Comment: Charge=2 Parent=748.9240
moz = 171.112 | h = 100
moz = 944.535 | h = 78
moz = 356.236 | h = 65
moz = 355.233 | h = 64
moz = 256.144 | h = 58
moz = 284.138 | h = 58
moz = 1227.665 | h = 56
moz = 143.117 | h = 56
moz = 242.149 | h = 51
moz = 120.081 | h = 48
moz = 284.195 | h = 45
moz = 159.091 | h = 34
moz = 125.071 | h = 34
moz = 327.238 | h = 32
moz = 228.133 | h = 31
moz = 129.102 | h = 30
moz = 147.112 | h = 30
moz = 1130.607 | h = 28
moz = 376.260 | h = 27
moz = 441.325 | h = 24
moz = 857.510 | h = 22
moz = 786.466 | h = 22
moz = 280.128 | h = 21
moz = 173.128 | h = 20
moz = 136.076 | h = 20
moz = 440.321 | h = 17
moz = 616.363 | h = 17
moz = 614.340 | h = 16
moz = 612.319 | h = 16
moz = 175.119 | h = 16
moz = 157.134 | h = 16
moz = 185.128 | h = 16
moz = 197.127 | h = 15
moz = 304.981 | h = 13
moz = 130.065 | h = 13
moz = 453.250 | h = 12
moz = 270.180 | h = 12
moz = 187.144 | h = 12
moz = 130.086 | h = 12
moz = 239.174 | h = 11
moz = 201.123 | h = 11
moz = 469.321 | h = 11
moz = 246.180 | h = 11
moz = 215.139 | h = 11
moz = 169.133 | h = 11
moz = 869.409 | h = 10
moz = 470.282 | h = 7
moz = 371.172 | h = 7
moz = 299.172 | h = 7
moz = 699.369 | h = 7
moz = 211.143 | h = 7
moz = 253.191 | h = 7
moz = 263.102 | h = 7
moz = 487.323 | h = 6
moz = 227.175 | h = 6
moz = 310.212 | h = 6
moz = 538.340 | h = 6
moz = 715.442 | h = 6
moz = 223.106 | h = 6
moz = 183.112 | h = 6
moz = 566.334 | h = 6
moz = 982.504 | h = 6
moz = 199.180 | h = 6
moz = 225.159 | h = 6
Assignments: 147.112 (y(1) +K) | 246.180 (y(2) +V) | 487.323 (y(4) +QL) | 616.363 (y(5) +E) | 786.466 (y(7) +AV) | 857.510 (y(8) +A) | 944.535 (y(9) +S) | 1130.607 (y(10) +W) | 1227.665 (y(11) +P) | 614.340 (y(11)^2) | 171.112 (b(2) +AV) | 270.180 (b(3) +V) | 129.102 (y(1)-18) | 130.086 (y(1)-17) | 143.117 (a(2)) | 242.149 (AAV internal) | 371.172 (PWS internal) | 159.091 (W immonium)
First choice: AVVPWSAAVEQLVK - 0.99
Molecular formula: C70H113N17O19
Theoretical neutral mass: 1495.8399 Da
Matched intensity: 41%
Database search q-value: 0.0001
Species: Mus musculus
Neutral mass: 1495.833 Da
Order not fixed by the main ion series: A1-V2, A8-V9, Q11-L12

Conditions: The sample is from Mus musculus. Lysis in urea/thiourea/SDS buffer, DTT reduction, IAM alkylation, trypsin digestion; high-pH reversed-phase fractionation into five fractions; Ultimate 3000 nanoLC with Q Exactive HF data-dependent MS/MS. Recorded for this sample: material: male germ cells; fraction: fraction 5. Proteins were proteolysed with trypsin. The instrument was Q Exactive HF, and the fragmentation method was HCD.